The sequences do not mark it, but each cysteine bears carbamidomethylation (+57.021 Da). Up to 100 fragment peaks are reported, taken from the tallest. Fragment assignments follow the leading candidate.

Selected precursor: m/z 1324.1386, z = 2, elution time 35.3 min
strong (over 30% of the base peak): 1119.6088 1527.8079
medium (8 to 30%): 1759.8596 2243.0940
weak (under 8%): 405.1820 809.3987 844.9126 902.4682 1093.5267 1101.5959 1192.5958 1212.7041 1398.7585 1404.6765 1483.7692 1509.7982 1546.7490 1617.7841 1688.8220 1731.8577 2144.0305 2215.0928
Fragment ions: {"405.1820": "y4", "809.3987": "b15(2+)", "844.9126": "b16(2+)", "1093.5267": "b9", "1192.5958": "b10", "1404.6765": "b12", "1546.7490": "b14", "1617.7841": "b15", "1688.8220": "b16", "1731.8577": "a17", "1759.8596": "b17", "2144.0305": "b21", "2215.0928": "a22", "2243.0940": "b22"}
First choice: AVEIHHGWYVPDAAAAAPSEAVPM[+15.9949]AA 90%
Mass error: +3.4 ppm | Explained intensity: 34% | Order taken from the database: A1-Y9, P11-D12, P18-A21, P23-A26

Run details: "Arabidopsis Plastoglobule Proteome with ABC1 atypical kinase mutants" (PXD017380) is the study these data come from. Source organism: Arabidopsis thaliana. The sample: strain: Col-0; time: 2.5 weeks growth; medium: soil, 16 hour photoperiod. The protein sample was treated with trypsin for digestion. Data were collected on Q Exactive.